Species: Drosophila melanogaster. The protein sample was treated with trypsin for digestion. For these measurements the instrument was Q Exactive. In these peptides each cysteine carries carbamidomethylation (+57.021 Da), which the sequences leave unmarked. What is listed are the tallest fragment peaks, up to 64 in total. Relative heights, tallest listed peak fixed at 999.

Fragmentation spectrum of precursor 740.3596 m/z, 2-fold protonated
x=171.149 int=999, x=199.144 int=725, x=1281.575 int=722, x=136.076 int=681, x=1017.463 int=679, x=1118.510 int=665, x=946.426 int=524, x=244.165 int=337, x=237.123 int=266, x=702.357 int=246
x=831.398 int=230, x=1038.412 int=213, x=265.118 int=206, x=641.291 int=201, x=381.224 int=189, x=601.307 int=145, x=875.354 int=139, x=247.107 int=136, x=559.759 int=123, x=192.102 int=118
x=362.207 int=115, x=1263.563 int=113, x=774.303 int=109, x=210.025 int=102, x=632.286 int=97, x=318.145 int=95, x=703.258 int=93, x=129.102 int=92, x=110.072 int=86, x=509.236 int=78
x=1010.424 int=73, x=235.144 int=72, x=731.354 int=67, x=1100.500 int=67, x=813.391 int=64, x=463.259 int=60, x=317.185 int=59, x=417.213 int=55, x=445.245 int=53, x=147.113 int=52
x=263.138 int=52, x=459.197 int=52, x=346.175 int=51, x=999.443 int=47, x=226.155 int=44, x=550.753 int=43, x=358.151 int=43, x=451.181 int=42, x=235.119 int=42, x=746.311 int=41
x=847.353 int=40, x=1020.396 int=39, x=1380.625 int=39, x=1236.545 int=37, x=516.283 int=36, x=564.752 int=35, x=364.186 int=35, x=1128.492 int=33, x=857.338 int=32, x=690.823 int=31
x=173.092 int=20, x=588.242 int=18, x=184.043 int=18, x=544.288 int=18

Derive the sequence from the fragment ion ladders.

With a charge of 2+, the precursor at m/z 740.3596 amounts to 1478.705 Da as a neutral molecule.

From the C-terminus, the y series, with water plus one proton (19.018) as its origin:
y1 147.113: +128.095 = K
y2 244.165: +97.052 = P
y3 381.224: +137.059 = H
y4 544.288: +163.064 = Y
y5 601.307: +57.019 = G
y6 702.357: +101.050 = T
y7 831.398: +129.041 = E
y8 946.426: +115.028 = D
y9 1017.463: +71.037 = A
y10 1118.510: +101.047 = T
y11 1281.575: +163.065 = Y
The whole peptide (MH+) lies 198.14 above the last y ion, matching a gap consistent with V + V

b ions: N-terminus first, starting mass one proton (1.007):
b2 199.144: +198.137 = a gap consistent with V + V
b3 362.207: +163.063 = Y
b4 463.259: +101.052 = T
b? 1236.545: +773.286 = an unresolved gap
How far from the last b ion to MH+ minus water? 225.16 = tentatively K + P, order unknown

That gives [198.137]YTADETGYHPK; these steps do not settle the rest.

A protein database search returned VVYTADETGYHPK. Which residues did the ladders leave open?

198.137: VV, 198.137 by calculation
The peptide's calculated mass is 1478.704 Da.

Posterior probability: 99%
Assigned peaks:
m/z 110.072: immonium H
m/z 129.102: y1-H2O+
m/z 136.076: immonium Y
m/z 147.113: y1+
m/z 171.149: a2+
m/z 173.092: int TA
m/z 199.144: b2+
m/z 226.155: y2-H2O+
m/z 235.119: int HP
m/z 235.144: int VY-CO
m/z 237.123: int YT-CO
m/z 244.165: y2+
m/z 247.107: int YT-H2O
m/z 263.138: int VY
m/z 265.118: int YT
m/z 346.175: int VYT-H2O
m/z 358.151: int GYH
m/z 362.207: b3+
m/z 364.186: int VYT
m/z 381.224: y3+
m/z 445.245: b4-H2O+
m/z 451.181: int YTAD
m/z 459.197: int TGYH
m/z 463.259: b4+
m/z 509.236: y9++
m/z 516.283: b5-H2O+
m/z 544.288: y4+
m/z 550.753: y10-H2O++
m/z 559.759: y10++
m/z 601.307: y5+
m/z 632.286: y11-H2O++
m/z 641.291: y11++
m/z 690.823: y12++
m/z 702.357: y6+
m/z 731.354: precursor-H2O++
m/z 813.391: y7-H2O+
m/z 831.398: y7+
m/z 946.426: y8+
m/z 999.443: y9-H2O+
m/z 1017.463: y9+
m/z 1100.500: y10-H2O+
m/z 1118.510: y10+
m/z 1236.545: b11+
m/z 1263.563: y11-H2O+
m/z 1281.575: y11+